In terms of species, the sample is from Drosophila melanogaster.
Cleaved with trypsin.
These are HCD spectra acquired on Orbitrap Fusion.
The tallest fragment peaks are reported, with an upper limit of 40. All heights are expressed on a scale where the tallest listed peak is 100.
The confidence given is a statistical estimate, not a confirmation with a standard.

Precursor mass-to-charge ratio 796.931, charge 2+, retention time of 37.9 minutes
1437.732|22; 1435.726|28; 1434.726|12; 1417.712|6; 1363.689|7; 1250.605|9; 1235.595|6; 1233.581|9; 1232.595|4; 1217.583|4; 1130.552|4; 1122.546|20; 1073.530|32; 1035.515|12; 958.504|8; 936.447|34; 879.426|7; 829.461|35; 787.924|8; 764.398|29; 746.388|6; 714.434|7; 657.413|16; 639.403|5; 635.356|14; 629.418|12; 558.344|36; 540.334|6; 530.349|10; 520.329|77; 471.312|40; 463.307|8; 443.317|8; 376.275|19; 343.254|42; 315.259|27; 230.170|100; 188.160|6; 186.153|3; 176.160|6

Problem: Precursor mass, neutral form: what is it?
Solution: Neutral mass = 2 × (m/z − 1.00728) = 1591.847 Da.

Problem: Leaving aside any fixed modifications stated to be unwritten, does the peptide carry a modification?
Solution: Yes, the following: a TMT 6/10/11-plex tag on the N-terminus and a TMT 6/10/11-plex tag on K11.

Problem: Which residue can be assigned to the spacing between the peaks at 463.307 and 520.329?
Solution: That is a gap of 57.022, so it matches glycine (G) (residue mass 57.021).

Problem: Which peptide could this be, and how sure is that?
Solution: [TMT6plex]-LQSVGDEDGSK[TMT6plex] (confident)

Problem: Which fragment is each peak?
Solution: intact tag (230.170); a1 (315.259); b1 (343.254); y1 (376.275); a2 (443.317); y2 (463.307); b2 (471.312); y3 (520.329); a3 (530.349); b3-18 (540.334); b3 (558.344); a4 (629.418); y4 (635.356); b4-18 (639.403); b4 (657.413); b5 (714.434); y5-18 (746.388); y5 (764.398); prec-18^2+ (787.924); b6 (829.461); y6 (879.426); y7 (936.447); b7 (958.504); y8 (1035.515); b8 (1073.530); y9 (1122.546); b9 (1130.552); b10 (1217.583); y10-18 (1232.595); y10-17 (1233.581); y10 (1250.605)